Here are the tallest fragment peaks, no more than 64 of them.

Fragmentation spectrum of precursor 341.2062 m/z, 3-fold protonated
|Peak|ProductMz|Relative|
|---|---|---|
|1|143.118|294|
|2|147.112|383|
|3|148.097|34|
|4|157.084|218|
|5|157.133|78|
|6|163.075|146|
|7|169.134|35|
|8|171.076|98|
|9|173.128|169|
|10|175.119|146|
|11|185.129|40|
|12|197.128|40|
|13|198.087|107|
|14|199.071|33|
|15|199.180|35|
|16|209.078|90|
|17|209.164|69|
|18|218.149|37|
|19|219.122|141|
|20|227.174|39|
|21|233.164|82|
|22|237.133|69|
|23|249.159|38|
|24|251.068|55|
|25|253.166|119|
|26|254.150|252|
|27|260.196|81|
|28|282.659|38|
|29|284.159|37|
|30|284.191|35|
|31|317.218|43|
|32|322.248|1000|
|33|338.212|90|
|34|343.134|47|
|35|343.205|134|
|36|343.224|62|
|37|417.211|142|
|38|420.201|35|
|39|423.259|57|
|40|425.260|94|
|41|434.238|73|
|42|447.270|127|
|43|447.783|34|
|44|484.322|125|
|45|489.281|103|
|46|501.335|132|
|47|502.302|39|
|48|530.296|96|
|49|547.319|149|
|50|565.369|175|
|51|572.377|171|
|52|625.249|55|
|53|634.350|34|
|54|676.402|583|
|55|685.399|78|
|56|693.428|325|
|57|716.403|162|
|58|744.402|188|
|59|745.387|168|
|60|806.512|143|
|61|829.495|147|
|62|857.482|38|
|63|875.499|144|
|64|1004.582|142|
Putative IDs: {"QSIQK(+14.02)YIK": "90%"}
Formula: C47H80N12O13
Monoisotopic mass: 1020.5968 Da
Mass error: -0.0 ppm
Explained intensity: 34%
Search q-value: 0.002
Source protein: Histone H1.0 (H1-0, P07305)
Location: 48-55
Protein's organism: Homo sapiens
Stretches of unproven order: none
Ions assigned:
y1: 147.112
b2-18: 198.087
b2-17: 199.071
y2: 260.196
y3: 423.259
internal-QK(+14.02)Y: 434.238
y7^2: 447.270
internal-IQK(+14.02)Y: 547.319
y4: 565.369
y5-17: 676.402
y5: 693.428
b6-18: 744.402
b6-17: 745.387
y6: 806.512
b7-18: 857.482
b7: 875.499

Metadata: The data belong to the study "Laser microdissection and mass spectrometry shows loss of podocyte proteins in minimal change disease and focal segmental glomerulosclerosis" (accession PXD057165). The material is from Homo sapiens. The sample: material: kidney glomeruli (laser-microdissected, FFPE biopsy); clinical group: membranous nephropathy. The sample was digested using trypsin. Tandem mass spectra were obtained on Q Exactive.